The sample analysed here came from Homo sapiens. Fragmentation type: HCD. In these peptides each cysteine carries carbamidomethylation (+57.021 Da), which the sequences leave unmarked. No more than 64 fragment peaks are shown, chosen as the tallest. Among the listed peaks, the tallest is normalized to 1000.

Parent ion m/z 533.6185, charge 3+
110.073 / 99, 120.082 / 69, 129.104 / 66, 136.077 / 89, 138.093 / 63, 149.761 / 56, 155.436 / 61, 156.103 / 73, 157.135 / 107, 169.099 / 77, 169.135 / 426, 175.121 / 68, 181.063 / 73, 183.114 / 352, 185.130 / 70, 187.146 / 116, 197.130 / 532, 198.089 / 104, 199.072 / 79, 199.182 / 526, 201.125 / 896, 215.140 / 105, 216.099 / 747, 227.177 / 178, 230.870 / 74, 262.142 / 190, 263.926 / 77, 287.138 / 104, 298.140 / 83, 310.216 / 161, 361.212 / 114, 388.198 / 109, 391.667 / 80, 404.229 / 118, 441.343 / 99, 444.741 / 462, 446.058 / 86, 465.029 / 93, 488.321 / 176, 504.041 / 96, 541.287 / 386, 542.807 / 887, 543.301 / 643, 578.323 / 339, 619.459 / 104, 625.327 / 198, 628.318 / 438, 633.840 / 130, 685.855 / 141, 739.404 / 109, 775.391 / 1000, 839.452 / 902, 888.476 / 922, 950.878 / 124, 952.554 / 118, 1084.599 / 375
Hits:
* EVSQAPVIFSHSAAR	almost certain
Elemental formula: C70H111N21O22 | Precursor error: +7.8 ppm | Intensity explained: 62% | Order not shown by the fragments: E1-Q4, P6-V7, S12-A14
Explained peaks: imm H 110.073 | imm F 120.082 | int AP 169.099 | int PV-CO 169.135 | y1 175.121 | int PV 197.130 | int SQ-H2O 198.089 | a2 201.125 | int SQ 216.099 | y5-H2O++ 262.142 | int SQA 287.138 | b3-H2O 298.140 | int PVI 310.216 | y7++ 388.198 | y4 404.229 | y8++ 444.741 | y5 541.287 | y10++ 542.807 | y11++ 578.323 | y6 628.318 | y12-NH3++ 633.840 | y7 775.391 | y8 888.476 | y10 1084.599